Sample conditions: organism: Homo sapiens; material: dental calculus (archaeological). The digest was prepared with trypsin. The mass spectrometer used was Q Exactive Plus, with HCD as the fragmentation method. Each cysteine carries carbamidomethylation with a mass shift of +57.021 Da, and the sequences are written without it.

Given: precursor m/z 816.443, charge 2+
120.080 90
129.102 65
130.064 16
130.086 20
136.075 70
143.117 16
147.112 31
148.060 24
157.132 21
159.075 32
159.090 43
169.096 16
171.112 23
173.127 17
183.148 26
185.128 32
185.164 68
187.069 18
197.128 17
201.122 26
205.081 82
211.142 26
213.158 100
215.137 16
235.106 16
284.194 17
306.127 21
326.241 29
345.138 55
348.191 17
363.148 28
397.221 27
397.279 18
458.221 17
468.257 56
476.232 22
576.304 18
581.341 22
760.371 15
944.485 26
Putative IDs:
1. IVIAYEPIWAIGTGE	90%
Formula: C78H118N16O22; Calculated mass: 1630.8607 Da; Explained intensity: 71%; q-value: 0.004; Precursor neutral mass: 1630.871 Da
Annotated peaks: 213.158 (b2), 205.081 (y2), 136.075 (imm. Y), 185.164 (a2), 468.257 (int PIWA), 345.138 (y4-H2O), 159.090 (imm. W), 185.128 (int IA), 159.075 (int GT), 326.241 (b3), 363.148 (y4), 397.221 (int PIW), 211.142 (int PI), 183.148 (int PI-CO), 148.060 (y1), 171.112 (int IG), 581.341 (int PIWAI), 476.232 (y5), 306.127 (y3), 157.132 (int IA-CO), 397.279 (b4), 187.069 (y2-H2O), 284.194 (int VIA), 458.221 (y5-H2O), 348.191 (int IAY), 143.117 (int IG-CO), 235.106 (int AY)